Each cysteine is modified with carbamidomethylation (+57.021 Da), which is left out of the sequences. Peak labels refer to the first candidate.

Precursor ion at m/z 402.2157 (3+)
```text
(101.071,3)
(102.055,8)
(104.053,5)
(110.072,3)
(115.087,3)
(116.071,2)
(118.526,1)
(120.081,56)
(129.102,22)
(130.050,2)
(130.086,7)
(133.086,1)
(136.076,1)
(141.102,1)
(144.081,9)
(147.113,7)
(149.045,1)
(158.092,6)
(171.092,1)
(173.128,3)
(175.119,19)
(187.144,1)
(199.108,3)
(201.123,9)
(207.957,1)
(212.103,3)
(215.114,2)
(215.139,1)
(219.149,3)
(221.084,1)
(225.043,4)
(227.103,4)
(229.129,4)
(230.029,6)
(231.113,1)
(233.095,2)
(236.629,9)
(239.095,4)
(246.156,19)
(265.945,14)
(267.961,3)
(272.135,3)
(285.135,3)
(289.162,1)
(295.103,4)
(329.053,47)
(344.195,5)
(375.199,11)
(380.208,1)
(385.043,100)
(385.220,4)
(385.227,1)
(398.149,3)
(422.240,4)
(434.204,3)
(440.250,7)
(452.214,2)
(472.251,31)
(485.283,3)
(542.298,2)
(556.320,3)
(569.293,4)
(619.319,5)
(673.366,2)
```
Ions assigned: 120.081 -> F immonium; 472.251 -> y4; 175.119 -> y1; 246.156 -> y2; 375.199 -> y3; 236.629 -> y4++; 102.055 -> E immonium; 440.250 -> b4-NH3; 158.092 -> y1-NH3; 619.319 -> y5; 229.129 -> y2-NH3; 569.293 -> b5-NH3; 212.103 -> b2-H2O; 101.071 -> a1
Rank 1: QTKVEFPEAR (0.99)
Monoisotopic mass: 1203.6248 Da | Bonds covered: 5 of 9 | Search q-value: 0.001 | Neutral mass: 1203.625 Da | Order not shown by the fragments: Q1-E5

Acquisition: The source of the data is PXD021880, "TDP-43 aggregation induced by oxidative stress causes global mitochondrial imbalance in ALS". This sample is of Mus musculus origin. Proteolytic enzyme: trypsin. The peptides were measured on Q Exactive HF. Where isotope peaks gave a fragment's charge, it was converted to its singly charged m/z.